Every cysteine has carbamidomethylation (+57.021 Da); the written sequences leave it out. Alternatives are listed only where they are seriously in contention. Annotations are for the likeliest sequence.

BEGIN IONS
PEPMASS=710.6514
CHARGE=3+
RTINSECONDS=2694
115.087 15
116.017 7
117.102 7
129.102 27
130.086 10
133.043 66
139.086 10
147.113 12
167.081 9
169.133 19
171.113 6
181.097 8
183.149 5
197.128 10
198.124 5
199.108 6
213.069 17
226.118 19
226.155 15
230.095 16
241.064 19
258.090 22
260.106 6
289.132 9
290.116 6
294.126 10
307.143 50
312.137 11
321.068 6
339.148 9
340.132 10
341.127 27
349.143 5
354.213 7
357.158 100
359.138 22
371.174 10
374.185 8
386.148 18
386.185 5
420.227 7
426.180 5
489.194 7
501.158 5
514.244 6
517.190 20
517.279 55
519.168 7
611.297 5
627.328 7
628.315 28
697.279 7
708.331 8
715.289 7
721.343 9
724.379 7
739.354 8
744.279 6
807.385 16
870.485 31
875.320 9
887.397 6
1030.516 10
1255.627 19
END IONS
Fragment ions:
147.113: y1
307.143: y2
420.227: y3
517.279: y4
870.485: y7
1030.516: y8
1255.627: y10
628.315: y10^2
708.331: y11^2
807.385: y13^2
887.397: y14^2
258.090: b2
357.158: b3
517.190: b4
715.289: b6
875.320: b7
129.102: y1-H2O
130.086: y1-NH3
289.132: y2-H2O
290.116: y2-NH3
339.148: b3-H2O
697.279: b6-H2O
133.043: a1
230.095: a2
489.194: a4
169.133: int PV-CO
171.113: int PT-CO
181.097: int PT-H2O
197.128: int PV
198.124: int PQ-CO
199.108: int PT
226.118: int PQ
226.155: int PK
260.106: int VC
341.127: int CPT-H2O
354.213: int PKQ
359.138: int CPT
371.174: int PLC
386.148: int CPQ
386.185: int CPK
514.244: int QCPK
519.168: int CPTC
611.297: int PQCPK
724.379: int PKQPLC
739.354: int PQCPKQ
744.279: int PTCPQC
Proposed sequence: CPVCPTCPQCPKQPLCK (99%)
Modified residues: only the fixed ones | Formula: C87H144N26O26S5 | Precursor mass error: -1.2 ppm | Intensity explained: 82% | From protein: Defensin, alpha, 42 (Defa42, D3YX03) | Organism: Mus musculus | Neutral mass: 2128.932 Da | Residues whose order the peaks leave open: C1-P2, P5-T6, P8-Q9, P11-Q13

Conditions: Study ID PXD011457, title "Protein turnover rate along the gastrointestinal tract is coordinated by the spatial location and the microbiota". Species of origin: Mus musculus. The sample: fraction: SAX fraction pH 11. The protease used was trypsin. The data were collected using HCD fragmentation.